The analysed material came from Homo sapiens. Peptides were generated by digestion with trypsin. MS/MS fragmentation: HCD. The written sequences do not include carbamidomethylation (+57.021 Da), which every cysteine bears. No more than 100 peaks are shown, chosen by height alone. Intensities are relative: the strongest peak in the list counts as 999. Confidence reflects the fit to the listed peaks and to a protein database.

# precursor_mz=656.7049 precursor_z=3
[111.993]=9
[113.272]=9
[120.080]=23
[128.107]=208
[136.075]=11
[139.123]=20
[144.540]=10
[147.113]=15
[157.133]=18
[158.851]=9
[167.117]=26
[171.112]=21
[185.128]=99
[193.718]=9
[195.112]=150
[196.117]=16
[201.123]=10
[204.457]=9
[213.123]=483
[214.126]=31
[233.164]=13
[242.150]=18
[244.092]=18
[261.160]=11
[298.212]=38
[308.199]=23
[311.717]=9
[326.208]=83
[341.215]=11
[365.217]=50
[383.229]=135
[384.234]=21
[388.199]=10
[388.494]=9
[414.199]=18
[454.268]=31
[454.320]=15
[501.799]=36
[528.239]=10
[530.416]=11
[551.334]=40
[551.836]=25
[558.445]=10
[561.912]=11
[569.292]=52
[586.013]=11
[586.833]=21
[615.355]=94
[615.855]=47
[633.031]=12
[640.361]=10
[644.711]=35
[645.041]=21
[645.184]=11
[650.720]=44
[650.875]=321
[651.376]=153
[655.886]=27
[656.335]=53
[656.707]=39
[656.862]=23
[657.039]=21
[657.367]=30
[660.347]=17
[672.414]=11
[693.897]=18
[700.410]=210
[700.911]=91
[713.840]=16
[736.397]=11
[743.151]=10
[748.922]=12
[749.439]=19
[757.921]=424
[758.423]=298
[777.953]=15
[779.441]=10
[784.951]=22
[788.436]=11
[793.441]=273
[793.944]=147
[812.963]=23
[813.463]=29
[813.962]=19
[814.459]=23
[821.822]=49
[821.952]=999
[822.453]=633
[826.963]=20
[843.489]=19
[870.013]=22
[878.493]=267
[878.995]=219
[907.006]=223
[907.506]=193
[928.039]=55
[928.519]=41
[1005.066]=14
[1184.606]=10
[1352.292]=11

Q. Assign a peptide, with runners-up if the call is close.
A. (+42.01)-LGLGADVAQVTGALRSGRGK
Certainty: 0.99

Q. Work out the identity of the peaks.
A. 147.113 y1 | 501.799 y10++ | 551.334 y11++ | 615.355 y12++ | 650.875 y13++ | 700.410 y14++ | 757.921 y15++ | 793.441 y16++ | 821.952 y17++ | 878.493 y18++ | 907.006 y19++ | 213.123 b2 | 326.208 b3 | 383.229 b4 | 454.268 b5 | 569.292 b6 | 748.922 y15-H2O++ | 195.112 b2-H2O | 308.199 b3-H2O | 365.217 b4-H2O | 128.107 a1 | 185.128 a2 | 298.212 a3 | 656.707 precursor+++ | 171.112 int. GL | 201.123 int. VT | 242.150 int. LGA | 244.092 int. GAD | 414.199 int. DVAQ | 196.117 b2-H2O isotope | 214.126 b2 isotope | 384.234 b4 isotope | 551.836 y11++ isotope | 615.855 y12++ isotope | 651.376 y13++ isotope | 657.039 precursor+++ isotope | 700.911 y14++ isotope | 758.423 y15++ isotope | 793.944 y16++ isotope | 822.453 y17++ isotope | 878.995 y18++ isotope | 907.506 y19++ isotope

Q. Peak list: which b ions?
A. b2, b3, b4, b5 and b6.

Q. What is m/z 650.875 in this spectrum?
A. At m/z 650.875: y13++, corresponding to the last 13 residues (AQVTGALRSGRGK), charge 2+.

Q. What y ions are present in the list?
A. y1, y10, y11, y12, y13, y14, y15, y16, y17, y18 and y19.